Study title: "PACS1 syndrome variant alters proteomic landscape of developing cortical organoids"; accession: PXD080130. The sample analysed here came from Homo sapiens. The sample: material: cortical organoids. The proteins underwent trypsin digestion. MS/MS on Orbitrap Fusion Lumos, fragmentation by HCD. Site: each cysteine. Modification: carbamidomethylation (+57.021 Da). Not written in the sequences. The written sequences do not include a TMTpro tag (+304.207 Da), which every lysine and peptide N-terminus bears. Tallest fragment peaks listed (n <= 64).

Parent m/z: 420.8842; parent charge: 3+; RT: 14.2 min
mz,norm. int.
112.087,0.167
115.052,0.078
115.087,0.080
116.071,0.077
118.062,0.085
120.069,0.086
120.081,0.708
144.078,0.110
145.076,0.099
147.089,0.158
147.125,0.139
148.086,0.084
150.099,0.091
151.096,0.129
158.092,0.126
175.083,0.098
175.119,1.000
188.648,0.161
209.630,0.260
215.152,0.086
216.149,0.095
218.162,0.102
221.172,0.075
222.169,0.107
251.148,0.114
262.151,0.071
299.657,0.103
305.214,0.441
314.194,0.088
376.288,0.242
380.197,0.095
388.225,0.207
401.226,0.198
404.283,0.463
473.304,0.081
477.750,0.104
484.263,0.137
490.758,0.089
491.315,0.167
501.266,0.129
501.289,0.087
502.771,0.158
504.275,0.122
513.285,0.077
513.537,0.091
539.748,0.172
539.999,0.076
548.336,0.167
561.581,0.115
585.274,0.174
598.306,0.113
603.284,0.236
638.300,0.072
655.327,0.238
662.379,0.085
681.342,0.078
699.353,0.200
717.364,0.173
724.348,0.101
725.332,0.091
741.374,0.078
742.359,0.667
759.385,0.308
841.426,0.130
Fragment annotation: 175.119 y1 +R, 209.630 y3^2+ +SR, 404.283 b1 +V, 491.315 b2 +S, 548.336 b3 +G, 662.379 b4 +N, 158.092 y1-17, 314.194 y2-17, 401.226 y3-17, 501.289 y4-98, 251.148 y4-98^2+, 759.385 y7-98, 380.197 y7-98^2+, 473.304 b2-18, 376.288 a1, 388.225 parent-98^3+, 112.087 imm R-17, 305.214 whole tag
Candidates:
1. VSGNT[Phospho]SRR - 80%
2. VSGNTS[Phospho]RR - 20%
Same sequence; the site is what is uncertain.
Neutral mass: 1259.631 Da